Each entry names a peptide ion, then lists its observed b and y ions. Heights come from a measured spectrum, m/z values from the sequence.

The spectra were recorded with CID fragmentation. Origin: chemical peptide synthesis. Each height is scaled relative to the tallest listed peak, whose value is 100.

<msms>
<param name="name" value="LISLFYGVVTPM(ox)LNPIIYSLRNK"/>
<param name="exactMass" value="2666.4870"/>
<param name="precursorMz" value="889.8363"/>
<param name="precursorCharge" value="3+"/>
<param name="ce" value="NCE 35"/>
<mz_array>427.29 530.34 552.33 574.36 609.35 617.37 737.42 739.41 780.44 787.94 794.44 838.46 937.53 966.04 992.58 1047.57 1093.63 1103.66 1121.11 1177.65 1190.68 1217.70 1221.17</mz_array>
<intensity_array>1 1 1 3 2 3 5 2 9 86 5 64 22 100 6 77 8 6 38 6 1 2 34</intensity_array>
<ion>"b4" "y4" "y9++" "b5" "y10++" "y5" "b6" "y12++" "y6" "y13++" "b7" "y14++" "y16++" "y17++" "b9" "y18++" "b10" "y9" "y19++" "y20++" "b11" "y10" "y21++"</ion>
</msms>

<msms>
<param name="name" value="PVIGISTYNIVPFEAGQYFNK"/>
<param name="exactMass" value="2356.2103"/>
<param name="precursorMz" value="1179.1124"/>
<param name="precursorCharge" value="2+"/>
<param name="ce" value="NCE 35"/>
<mz_array>367.23 480.32 567.35 571.29 650.32 699.35 756.37 827.40 831.46 845.42 945.50 956.45 1024.51 1058.59 1081.05 1103.52 1157.66 1200.57 1299.64 1401.78 1412.72 1526.76 1530.82 1601.86 1689.83 1790.87 1877.91</mz_array>
<intensity_array>2 4 3 3 1 1 5 9 5 1 6 5 2 21 3 2 28 100 40 1 7 14 2 2 5 3 8</intensity_array>
<ion>"b4" "b5" "b6" "y4" "y11++" "y5" "y6" "y7" "b8" "y14++" "b9" "y8" "y18++" "b10" "y19++" "y9" "b11" "y10" "y11" "b13" "y12" "y13" "b14" "b15" "y14" "y15" "y16"</ion>
</msms>

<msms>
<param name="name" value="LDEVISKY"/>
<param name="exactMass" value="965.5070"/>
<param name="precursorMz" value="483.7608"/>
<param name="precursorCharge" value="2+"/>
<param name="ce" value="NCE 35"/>
<mz_array>182.08 229.12 310.18 358.16 369.71 393.22 397.21 457.23 510.29 570.31 609.36 657.35 738.40 785.44 853.43</mz_array>
<intensity_array>54 40 13 25 1 22 56 48 86 43 32 21 56 100 11</intensity_array>
<ion>"y1" "b2" "y2" "b3" "y6++" "b7++" "y3" "b4" "y4" "b5" "y5" "b6" "y6" "b7" "y7"</ion>
</msms>

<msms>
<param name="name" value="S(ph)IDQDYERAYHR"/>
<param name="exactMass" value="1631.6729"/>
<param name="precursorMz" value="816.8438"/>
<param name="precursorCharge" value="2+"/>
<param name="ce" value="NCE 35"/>
<mz_array>312.18 416.21 475.24 497.75 524.18 546.28 555.26 619.29 639.20 676.80 702.38 729.79 733.34 831.42 994.49 1087.41 1158.45 1321.51 1458.57</mz_array>
<intensity_array>2 4 3 41 2 6 6 100 1 29 11 2 48 1 4 2 1 2 6</intensity_array>
<ion>"y2" "y6++" "y3" "y7++" "b4" "y4" "y8++" "y9++" "b5" "y10++" "y5" "b11++" "y11++" "y6" "y7" "b8" "b9" "b10" "b11"</ion>
</msms>

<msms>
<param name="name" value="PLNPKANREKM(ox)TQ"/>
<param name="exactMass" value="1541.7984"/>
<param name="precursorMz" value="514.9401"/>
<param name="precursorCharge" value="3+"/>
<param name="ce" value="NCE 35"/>
<mz_array>211.14 248.12 325.19 326.65 446.26 461.72 497.24 561.29 574.83 609.82 648.35 666.84 698.87 723.38 993.48</mz_array>
<intensity_array>18 2 27 4 2 2 16 13 11 76 7 100 13 42 2</intensity_array>
<ion>"b2" "y2" "b3" "y5++" "b8++" "y7++" "y8++" "y9++" "b10++" "y10++" "b11++" "y11++" "b12++" "y12++" "y8"</ion>
</msms>

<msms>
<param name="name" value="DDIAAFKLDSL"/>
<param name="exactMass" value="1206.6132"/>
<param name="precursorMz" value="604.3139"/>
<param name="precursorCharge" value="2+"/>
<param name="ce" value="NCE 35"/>
<mz_array>219.13 231.06 334.16 344.15 361.71 415.18 432.74 447.24 486.22 489.29 495.25 538.77 575.34 633.29 722.41 761.38 793.45 864.48 874.47 977.57 989.49 1076.53</mz_array>
<intensity_array>12 9 5 37 1 36 5 6 59 26 4 67 58 47 80 11 75 100 15 8 31 22</intensity_array>
<ion>"y2" "b2" "y3" "b3" "y6++" "b4" "y8++" "y4" "b5" "y9++" "b9++" "b10++" "y5" "b6" "y6" "b7" "y7" "y8" "b8" "y9" "b9" "b10"</ion>
</msms>

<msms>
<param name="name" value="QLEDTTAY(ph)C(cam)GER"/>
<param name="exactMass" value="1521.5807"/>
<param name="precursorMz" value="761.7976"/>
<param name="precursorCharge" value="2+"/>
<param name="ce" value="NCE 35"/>
<mz_array>242.15 304.16 361.18 371.19 418.14 468.67 486.22 519.19 521.21 576.71 587.27 641.23 688.31 697.77 764.24 835.28 936.33 1002.38 1037.38 1152.40 1162.41 1281.45 1348.48</mz_array>
<intensity_array>4 4 14 10 2 13 6 8 77 10 7 14 9 24 4 91 100 9 38 42 1 20 4</intensity_array>
<ion>"b2" "y2" "y3" "b3" "y6++" "y7++" "b4" "y8++" "y4" "y9++" "b5" "y10++" "b6" "y11++" "y5" "y6" "y7" "b8" "y8" "y9" "b9" "y10" "b11"</ion>
</msms>

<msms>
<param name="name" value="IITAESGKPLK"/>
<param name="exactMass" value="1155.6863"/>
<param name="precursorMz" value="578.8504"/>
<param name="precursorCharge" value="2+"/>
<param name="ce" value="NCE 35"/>
<mz_array>227.18 328.22 357.25 379.72 399.26 415.24 465.77 485.34 505.80 522.31 528.30 542.37 615.33 629.40 672.36 758.44 800.45 829.48 930.53 1010.59 1043.61</mz_array>
<intensity_array>12 6 17 4 2 7 86 4 1 20 7 12 2 27 2 24 9 23 100 10 2</intensity_array>
<ion>"b2" "b3" "y3" "y7++" "b4" "y8++" "y9++" "y4" "b10++" "y10++" "b5" "y5" "b6" "y6" "b7" "y7" "b8" "y8" "y9" "b10" "y10"</ion>
</msms>

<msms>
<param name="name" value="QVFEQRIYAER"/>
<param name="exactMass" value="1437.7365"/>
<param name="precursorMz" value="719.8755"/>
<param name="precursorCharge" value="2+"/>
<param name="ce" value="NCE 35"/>
<mz_array>375.20 468.26 538.26 651.35 1264.63</mz_array>
<intensity_array>10 100 30 30 40</intensity_array>
<ion>"y3" "y7++" "y4" "y5" "b10"</ion>
</msms>